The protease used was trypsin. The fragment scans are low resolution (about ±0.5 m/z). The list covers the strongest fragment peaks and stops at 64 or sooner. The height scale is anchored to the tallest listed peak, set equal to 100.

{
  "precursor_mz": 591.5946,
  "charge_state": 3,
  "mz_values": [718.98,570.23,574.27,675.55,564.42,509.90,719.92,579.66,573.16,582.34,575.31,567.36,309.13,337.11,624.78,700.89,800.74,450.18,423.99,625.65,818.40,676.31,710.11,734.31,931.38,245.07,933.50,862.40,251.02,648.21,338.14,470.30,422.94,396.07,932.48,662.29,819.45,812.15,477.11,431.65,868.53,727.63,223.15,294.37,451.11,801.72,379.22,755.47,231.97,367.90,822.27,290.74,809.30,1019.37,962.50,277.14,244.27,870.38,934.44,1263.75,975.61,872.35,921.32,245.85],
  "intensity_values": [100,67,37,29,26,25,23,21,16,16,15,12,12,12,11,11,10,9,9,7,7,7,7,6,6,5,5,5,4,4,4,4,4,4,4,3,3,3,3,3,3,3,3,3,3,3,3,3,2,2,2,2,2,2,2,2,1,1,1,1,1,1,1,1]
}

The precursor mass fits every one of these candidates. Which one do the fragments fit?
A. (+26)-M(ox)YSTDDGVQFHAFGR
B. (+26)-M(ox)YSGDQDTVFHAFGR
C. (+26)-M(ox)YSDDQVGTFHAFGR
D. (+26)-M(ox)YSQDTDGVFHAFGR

Pick A, (+26)-M(ox)YSTDDGVQFHAFGR.

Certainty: very likely
Peak assignments:
231.97: y2+
379.22: y3+
450.18: y4+
734.31: y6+
862.40: y7+
431.65: y7++
509.90: y9++
567.36: y10++
624.78: y11++
675.55: y12++
718.98: y13++
800.74: y14++
337.11: b2+
423.99: b3+
812.15: b7+
662.29: b11++
570.23: y5-NH3+
309.13: a2+
396.07: a3+
451.11: y4+ isotope